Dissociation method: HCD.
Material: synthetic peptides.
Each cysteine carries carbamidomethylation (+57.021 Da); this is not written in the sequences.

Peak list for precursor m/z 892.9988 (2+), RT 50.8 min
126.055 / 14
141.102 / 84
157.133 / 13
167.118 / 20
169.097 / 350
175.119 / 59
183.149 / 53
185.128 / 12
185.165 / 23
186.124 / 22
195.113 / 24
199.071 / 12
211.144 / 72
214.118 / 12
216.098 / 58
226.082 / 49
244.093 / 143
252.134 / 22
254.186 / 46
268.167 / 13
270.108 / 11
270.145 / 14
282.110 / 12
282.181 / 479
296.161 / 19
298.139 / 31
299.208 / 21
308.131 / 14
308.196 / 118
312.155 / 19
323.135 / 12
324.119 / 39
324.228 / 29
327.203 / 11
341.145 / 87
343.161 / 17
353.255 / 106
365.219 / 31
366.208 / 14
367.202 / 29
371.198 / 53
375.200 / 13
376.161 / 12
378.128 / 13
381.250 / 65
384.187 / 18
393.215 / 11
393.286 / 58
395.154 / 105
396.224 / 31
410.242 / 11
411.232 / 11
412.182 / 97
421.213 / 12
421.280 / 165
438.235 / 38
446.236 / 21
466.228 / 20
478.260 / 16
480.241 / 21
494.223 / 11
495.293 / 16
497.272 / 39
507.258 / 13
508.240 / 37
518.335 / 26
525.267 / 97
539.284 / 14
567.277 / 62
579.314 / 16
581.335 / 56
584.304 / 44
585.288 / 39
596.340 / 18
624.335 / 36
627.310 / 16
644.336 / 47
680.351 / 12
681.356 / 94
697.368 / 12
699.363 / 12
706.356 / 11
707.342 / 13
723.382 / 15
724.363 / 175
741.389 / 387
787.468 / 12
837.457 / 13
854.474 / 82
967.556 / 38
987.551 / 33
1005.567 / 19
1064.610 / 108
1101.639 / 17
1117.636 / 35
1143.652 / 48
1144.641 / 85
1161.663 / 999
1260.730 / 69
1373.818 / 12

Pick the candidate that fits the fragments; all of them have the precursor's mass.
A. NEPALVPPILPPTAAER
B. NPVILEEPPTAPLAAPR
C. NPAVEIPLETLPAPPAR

(A)
b and y ions matched: 17 for A, 1 for B and 5 for C.

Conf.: confident, 99%
Matched peaks: 141.102: internal PA-CO, 157.133: internal AL-CO, 167.118: internal PP-CO, 169.097: internal PA, 175.119: y1, 183.149: internal PI-CO, 185.128: internal AL, 195.113: internal PP, 211.144: internal PI, 216.098: a2, 226.082: b2-H2O, 244.093: b2, 252.134: internal PTA-H2O, 270.145: internal PTA, 282.181: internal PAL, 296.161: internal PPT, 298.139: internal EPA, 308.196: internal PPI, 323.135: b3-H2O, 324.119: b3-NH3, 324.228: internal PIL, 341.145: b3, 375.200: y3, 381.250: internal PALV, 384.187: a4, 395.154: b4-NH3, 412.182: b4, 421.280: internal PPIL, 438.235: internal PPTAA, 446.236: y4, 497.272: a5, 507.258: b5-H2O, 508.240: b5-NH3, 518.335: internal PPILP, 525.267: b5, 567.277: internal PPTAAE, 581.335: y11^2, 596.340: a6, 624.335: b6, 627.310: y6-NH3, 644.336: y6, 723.382: y7-H2O, 724.363: y7-NH3, 741.389: y7, 854.474: y8, 967.556: y9, 1064.610: y10, 1143.652: y11-H2O, 1144.641: y11-NH3, 1161.663: y11, 1260.730: y12, 1373.818: y13